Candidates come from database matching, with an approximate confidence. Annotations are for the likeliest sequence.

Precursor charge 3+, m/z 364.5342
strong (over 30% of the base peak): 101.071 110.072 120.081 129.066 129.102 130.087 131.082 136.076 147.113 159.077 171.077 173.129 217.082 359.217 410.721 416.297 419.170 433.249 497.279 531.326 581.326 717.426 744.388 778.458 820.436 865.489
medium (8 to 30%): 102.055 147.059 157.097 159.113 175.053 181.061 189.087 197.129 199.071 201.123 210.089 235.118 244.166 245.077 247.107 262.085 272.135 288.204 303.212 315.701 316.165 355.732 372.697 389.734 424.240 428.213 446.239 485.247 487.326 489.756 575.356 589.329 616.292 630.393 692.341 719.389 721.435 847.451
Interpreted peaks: 147.113 y1, 129.102 y1-H2O, 820.436 y7, 416.297 y3, 130.087 y1-NH3, 531.326 y4, 717.426 y6, 410.721 y7²⁺, 173.129 a2, 359.217 y6²⁺, 630.393 y5, 262.085 int. SAC, 446.239 y8²⁺, 201.123 b2, 244.166 a3, 489.756 y9²⁺, 315.701 y5²⁺, 303.212 y2
Ranking:
1. LSACSVDIRK, 99%
Mods: none; Theoretical neutral mass: 1090.5805 Da; Intensity explained: 37%; Protein: Transcription termination factor 2, mitochondrial (Mterf2, Q8BKY8); Taxon: Mus musculus; Residues whose order the peaks leave open: none

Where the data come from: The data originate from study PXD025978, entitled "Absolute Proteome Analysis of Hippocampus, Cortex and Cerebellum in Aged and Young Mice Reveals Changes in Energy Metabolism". Species of origin: Mus musculus. Sample conditions: strain: C57BL/10J; extract: SDS lysate, MED FASP LysC and trypsin digest. Digested with trypsin. Recorded with HCD fragmentation (instrument: Q Exactive HF).